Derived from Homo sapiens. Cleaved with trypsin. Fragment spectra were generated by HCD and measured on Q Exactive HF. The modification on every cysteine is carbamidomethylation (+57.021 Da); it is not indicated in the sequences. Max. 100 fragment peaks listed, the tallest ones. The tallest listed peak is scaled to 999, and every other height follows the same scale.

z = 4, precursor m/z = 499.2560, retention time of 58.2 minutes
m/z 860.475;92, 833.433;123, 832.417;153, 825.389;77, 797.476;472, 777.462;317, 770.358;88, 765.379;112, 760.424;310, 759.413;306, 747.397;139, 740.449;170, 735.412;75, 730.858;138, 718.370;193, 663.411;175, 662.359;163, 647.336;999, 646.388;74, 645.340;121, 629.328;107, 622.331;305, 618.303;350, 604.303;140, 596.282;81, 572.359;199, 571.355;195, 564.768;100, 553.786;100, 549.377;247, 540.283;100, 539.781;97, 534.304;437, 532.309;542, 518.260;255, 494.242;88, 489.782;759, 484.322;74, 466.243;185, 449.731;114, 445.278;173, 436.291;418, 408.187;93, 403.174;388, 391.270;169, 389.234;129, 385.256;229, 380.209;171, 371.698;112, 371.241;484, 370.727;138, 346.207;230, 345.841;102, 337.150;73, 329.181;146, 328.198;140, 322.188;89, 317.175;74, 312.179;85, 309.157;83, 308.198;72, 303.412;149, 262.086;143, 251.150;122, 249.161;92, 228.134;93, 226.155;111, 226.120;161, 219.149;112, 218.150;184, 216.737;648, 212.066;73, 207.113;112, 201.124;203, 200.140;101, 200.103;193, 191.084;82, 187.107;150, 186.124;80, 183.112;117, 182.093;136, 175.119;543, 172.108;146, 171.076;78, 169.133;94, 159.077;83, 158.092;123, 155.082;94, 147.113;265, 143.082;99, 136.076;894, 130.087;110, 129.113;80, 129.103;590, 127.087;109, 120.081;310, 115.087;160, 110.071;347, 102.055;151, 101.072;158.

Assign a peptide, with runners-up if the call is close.
1. RMDERPIHAEPQYPVR, firm, 99%

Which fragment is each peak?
{"101.072": "Imm-Q", "102.055": "Imm-E", "110.071": "Imm-H", "129.113": "a(1)", "136.076": "Imm-Y", "158.092": "y(1)-NH3", "175.119": "y(1)", "186.124": "y(3)++", "322.188": "int. IHA", "345.841": "b(8)+++", "371.241": "y(3)", "371.698": "y(6)-NH3++", "380.209": "y(6)++", "403.174": "b(3)", "449.731": "b(7)++", "518.260": "b(8)++", "534.304": "y(4)", "539.781": "y(9)-H2O++", "540.283": "y(9)-H2O++ isotope", "553.786": "b(9)++", "618.303": "b(10)++", "645.340": "y(5)-NH3", "662.359": "y(5)", "730.858": "b(12)++", "759.413": "y(6)"}
Looks chimeric with: KPPLLNNADSVQAK [z=3] - y(1) 147.113, y(2) 218.150, b(2) 226.155, y(3) 346.207, b(4) 436.291, y(4) 445.278, y(5) 532.309, b(5) 549.377, y(6) 647.336, y(7) 718.370, b(7) 777.462, y(8) 832.417